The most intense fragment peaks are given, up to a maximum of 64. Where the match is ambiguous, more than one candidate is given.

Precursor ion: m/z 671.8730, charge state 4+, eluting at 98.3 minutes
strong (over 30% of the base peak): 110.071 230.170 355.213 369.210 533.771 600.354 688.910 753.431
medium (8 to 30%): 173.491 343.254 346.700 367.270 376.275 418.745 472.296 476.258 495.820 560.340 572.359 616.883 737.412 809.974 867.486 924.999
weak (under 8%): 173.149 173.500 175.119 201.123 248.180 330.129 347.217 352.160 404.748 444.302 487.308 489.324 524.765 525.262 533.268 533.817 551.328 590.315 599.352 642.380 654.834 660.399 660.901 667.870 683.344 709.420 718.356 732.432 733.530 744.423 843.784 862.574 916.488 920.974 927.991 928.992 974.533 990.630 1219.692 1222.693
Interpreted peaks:
110.071: imm H
201.123: int. SL
230.170: whole tag
330.129: int. VDD
343.254: b1
352.160: int. HVD
367.270: y2(2+)
369.210: b4(2+)
376.275: y1
418.745: b5(2+)
444.302: a2
472.296: b2
476.258: b6(2+)
487.308: y4-NH3(2+)
495.820: y4(2+)
524.765: b7-H2O(2+)
525.262: b7-NH3(2+)
533.771: b7(2+)
560.340: y5(2+)
572.359: a3
590.315: b8(2+)
600.354: b3
616.883: y6(2+)
654.834: b9(2+)
660.399: y7(2+)
660.901: y7(2+)+i
683.344: b10(2+)
688.910: y8(2+)
709.420: a4
733.530: y2
737.412: b4
744.423: y9-H2O(2+)
753.431: y9(2+)
809.974: y10(2+)
862.574: y3
867.486: y11(2+)
916.488: y12-NH3(2+)
924.999: y12(2+)
974.533: y13(2+)
990.630: y4
Potential peptides:
  [TMT6plex]-LEQHVDDLEGSLEQEK[TMT6plex]K[TMT6plex]	99%
Elemental formula: C108[13C]12H197N26[15N]3O39 | Error: -0.3 ppm | Explained intensity: 81% | Measured neutral mass: 2683.463 Da | Residues whose order the peaks leave open: none

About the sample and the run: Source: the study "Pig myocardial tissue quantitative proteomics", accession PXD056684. The analysed material came from Sus scrofa domesticus. The proteins underwent trypsin digestion. Instrument and fragmentation method: Orbitrap Fusion, HCD.